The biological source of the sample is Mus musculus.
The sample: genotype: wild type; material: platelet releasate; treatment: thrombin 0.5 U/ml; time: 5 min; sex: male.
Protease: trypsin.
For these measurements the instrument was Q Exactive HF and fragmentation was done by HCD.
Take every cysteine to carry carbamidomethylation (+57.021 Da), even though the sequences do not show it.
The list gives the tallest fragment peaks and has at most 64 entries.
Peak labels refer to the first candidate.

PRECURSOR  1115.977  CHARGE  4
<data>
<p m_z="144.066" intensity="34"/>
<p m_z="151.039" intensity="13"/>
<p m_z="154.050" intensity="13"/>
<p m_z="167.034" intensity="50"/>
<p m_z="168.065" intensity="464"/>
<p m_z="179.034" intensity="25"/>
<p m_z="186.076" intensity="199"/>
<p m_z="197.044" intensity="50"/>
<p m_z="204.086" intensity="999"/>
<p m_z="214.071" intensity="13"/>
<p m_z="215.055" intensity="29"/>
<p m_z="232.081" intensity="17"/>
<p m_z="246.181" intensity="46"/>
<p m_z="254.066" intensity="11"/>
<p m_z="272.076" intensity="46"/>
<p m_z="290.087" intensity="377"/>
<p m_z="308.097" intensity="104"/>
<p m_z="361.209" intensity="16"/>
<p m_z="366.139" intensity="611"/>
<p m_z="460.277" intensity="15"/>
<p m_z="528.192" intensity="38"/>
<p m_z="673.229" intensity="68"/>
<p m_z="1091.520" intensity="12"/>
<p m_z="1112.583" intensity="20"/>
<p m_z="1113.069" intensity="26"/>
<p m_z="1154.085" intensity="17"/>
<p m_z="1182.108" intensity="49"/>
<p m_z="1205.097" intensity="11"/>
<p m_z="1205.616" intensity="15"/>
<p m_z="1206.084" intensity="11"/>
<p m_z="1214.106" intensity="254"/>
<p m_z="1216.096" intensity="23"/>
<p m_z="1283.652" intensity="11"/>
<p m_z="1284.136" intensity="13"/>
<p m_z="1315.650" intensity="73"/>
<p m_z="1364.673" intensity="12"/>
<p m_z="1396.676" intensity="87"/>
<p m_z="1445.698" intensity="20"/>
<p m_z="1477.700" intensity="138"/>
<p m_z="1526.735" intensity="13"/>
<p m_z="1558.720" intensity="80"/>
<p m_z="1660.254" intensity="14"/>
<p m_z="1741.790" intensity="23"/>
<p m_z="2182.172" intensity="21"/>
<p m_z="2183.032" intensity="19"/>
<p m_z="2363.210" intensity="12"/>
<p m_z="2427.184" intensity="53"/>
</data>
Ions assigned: none
ID: no peptide assigned
Precursor neutral mass: 4459.879 Da